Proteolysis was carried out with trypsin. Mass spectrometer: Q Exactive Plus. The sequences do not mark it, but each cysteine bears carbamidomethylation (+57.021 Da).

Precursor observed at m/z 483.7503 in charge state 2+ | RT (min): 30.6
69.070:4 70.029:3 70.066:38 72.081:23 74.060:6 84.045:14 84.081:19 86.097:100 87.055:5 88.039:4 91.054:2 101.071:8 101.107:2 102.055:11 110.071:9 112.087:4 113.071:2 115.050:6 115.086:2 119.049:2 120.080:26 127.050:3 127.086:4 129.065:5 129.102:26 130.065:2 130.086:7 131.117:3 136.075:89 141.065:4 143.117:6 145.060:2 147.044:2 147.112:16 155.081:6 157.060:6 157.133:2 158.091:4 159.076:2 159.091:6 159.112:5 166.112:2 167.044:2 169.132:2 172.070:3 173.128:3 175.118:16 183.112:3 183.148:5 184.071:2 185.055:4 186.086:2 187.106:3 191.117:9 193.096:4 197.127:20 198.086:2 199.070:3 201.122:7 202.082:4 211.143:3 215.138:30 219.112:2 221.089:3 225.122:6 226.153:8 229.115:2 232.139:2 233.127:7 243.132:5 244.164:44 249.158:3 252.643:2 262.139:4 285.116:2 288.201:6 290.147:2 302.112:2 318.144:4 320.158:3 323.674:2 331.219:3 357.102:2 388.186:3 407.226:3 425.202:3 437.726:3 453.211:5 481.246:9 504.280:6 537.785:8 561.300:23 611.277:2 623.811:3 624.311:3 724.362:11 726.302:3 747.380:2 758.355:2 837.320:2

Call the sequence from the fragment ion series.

Precursor (2+) at m/z 483.7503: neutral mass 965.486 Da.

y ions read from the C-terminal end; the starting point is water plus a proton (19.018):
y1 147.112: +128.094 = K
y2 244.164: +97.052 = P
y3 407.226: +163.062 = Y
y4 504.280: +97.054 = P
y5 561.300: +57.020 = G
y6 724.362: +163.062 = Y
Subtracting the last y ion from MH+: 242.13 = possibly E + L/I, or K + N

These steps get as far as (242.13 Da)YGPYPK, leaving the gaps open.

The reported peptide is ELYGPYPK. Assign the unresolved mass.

Gap 242.13 -> EL (242.127)
The whole peptide comes to 965.486 Da, against 965.486 measured.

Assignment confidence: near certain
Marked peaks: 86.097 is imm(L/I) | 136.075 is imm(Y) | 244.164 is y2 | 70.066 is imm(P) | 215.138 is a2 | 129.102 is y1-H2O | 561.300 is y5 | 84.081 is imm(K-NH3) | 147.112 is y1 | 84.045 is imm(E-H2O) | 724.362 is y6 | 102.055 is a1 | 226.153 is y2-H2O | 130.086 is y1-NH3 | 504.280 is y4 | 225.122 is b2-H2O | 155.081 is int. GP | 243.132 is b2 | 318.144 is int. YGP | 193.096 is int. YG-CO | 127.086 is int. GP-CO | 407.226 is y3 | 221.089 is int. YG | 388.186 is b3-H2O | 252.643 is y4++ | 101.107 is imm(K)